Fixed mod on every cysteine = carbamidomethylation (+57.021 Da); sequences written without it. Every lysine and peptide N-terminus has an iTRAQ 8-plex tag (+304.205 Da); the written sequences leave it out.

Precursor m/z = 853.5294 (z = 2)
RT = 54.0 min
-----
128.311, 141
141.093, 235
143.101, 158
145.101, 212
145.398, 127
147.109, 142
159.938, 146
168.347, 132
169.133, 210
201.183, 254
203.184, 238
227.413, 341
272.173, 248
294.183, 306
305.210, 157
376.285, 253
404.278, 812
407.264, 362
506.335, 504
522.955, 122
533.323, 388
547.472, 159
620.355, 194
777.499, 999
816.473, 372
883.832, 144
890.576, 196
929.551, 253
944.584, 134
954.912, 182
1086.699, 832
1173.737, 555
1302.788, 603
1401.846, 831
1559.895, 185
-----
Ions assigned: 272.173 -> y2 +PR, 777.499 -> y7, 890.576 -> y8 +L, 1086.699 -> y10 +PV, 1173.737 -> y11 +S, 1302.788 -> y12 +E, 404.278 -> b1 +V, 533.323 -> b2 +E, 620.355 -> b3 +S, 816.473 -> b5 +PV, 929.551 -> b6 +L, 376.285 -> a1, 294.183 -> internal PPV, 407.264 -> internal PVLP, 506.335 -> internal PPVLV, 305.210 -> tag ion
Best candidate: VESPVLPPVLVPR 0.99
PTMs: only the fixed ones; Formula: C73[13C]7H136N19[15N]O20; Monoisotopic mass: 1705.0445 Da; Mass error: -0.1 ppm; Precursor neutral mass: 1705.044 Da

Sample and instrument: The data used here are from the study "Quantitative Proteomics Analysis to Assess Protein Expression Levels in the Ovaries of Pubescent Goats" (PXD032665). Sample from Capra hircus. The sample: strain: Anhui white goat; material: ovary; itraq mix: prepubertal and pubertal ovaries. Protease: trypsin. Which instrument? Q Exactive HF.